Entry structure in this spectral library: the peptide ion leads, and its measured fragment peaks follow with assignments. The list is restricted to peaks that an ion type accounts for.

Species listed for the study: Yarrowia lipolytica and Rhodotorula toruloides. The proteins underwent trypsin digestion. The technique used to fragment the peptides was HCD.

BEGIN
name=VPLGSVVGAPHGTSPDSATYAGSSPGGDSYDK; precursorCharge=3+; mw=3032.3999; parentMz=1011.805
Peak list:
1. {136.0753, 9} imm. Y
2. {169.1327, 28} a2
3. {183.1478, 19} internal-PL-CO
4. {197.1276, 31} b2
5. {211.1428, 10} internal-PL
6. {268.1637, 13} internal-PLG
7. {327.1269, 9} internal-PGGD
8. {355.1989, 15} internal-PLGS
9. {367.2290, 8} b4
10. {419.6802, 9} y8++
11. {436.2558, 16} b5-H2O
12. {454.2650, 25} b5
13. {512.2342, 30} y4
14. {525.3385, 9} a6
15. {553.3333, 31} b6
16. {652.3978, 14} b7
17. {780.4574, 11} b9
18. {806.4133, 13} b18-H2O++
19. {838.3568, 100} y8
20. {856.9327, 26} b19-H2O++
21. {865.9359, 15} b19++
22. {887.8633, 9} y18++
23. {925.3878, 32} y9
24. {978.7789, 32} y31+++
25. {982.9849, 19} b21++
26. {1069.4415, 92} y11
27. {1118.4675, 11} y23-H2O++
28. {1127.4801, 63} y23++
29. {1140.4786, 71} y12
30. {1182.5135, 10} y25-H2O++
31. {1191.5088, 41} y25++
32. {1241.0474, 33} y26++
33. {1290.5693, 22} y27++
34. {1303.5452, 50} y13
35. {1334.1089, 11} y28++
36. {1362.6017, 50} y29++
37. {1404.5938, 25} y14
38. {1410.1469, 12} y30-H2O++
39. {1419.1470, 24} y30++
40. {1475.6097, 12} y15
41. {1562.6364, 16} y16
42. {1774.7152, 13} y18
END
Est. probability: 99%

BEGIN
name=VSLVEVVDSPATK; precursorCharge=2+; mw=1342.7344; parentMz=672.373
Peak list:
1. {129.1017, 5} y1-H2O
2. {147.1117, 8} y1
3. {187.1063, 8} b2
4. {201.1225, 9} internal-SL
5. {229.1173, 12} internal-VE
6. {248.1606, 7} y2
7. {282.1805, 59} b3-H2O
8. {300.1904, 31} b3
9. {328.1877, 8} internal-VEV
10. {371.2631, 17} a4
11. {399.2590, 16} b4
12. {416.2495, 32} y4
13. {429.2342, 9} internal-SLVE
14. {503.2814, 50} y5
15. {510.2925, 17} b5-H2O
16. {528.2992, 18} b5
17. {618.3083, 61} y6
18. {627.3680, 11} b6
19. {717.3762, 86} y7
20. {816.4440, 46} y8
21. {927.4769, 8} y9-H2O
22. {945.4871, 100} y9
23. {1044.5536, 35} y10
END
Est. probability: 99%

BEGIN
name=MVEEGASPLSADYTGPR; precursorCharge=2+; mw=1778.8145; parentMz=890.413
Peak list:
1. {203.1203, 22} a2
2. {229.1157, 5} internal-VE
3. {231.1154, 14} b2
4. {316.1145, 6} internal-EEG
5. {360.1617, 6} b3
6. {489.1933, 6} b4
7. {593.2974, 6} y5
8. {708.3289, 8} y6
9. {779.3711, 8} y7
10. {866.4033, 15} y8
11. {979.4892, 6} y9
12. {1076.5377, 100} y10
13. {1163.5715, 51} y11
14. {1234.5970, 15} y12
15. {1291.6294, 29} y13
16. {1420.6626, 14} y14
17. {1549.6909, 12} y15
END
Est. probability: 99%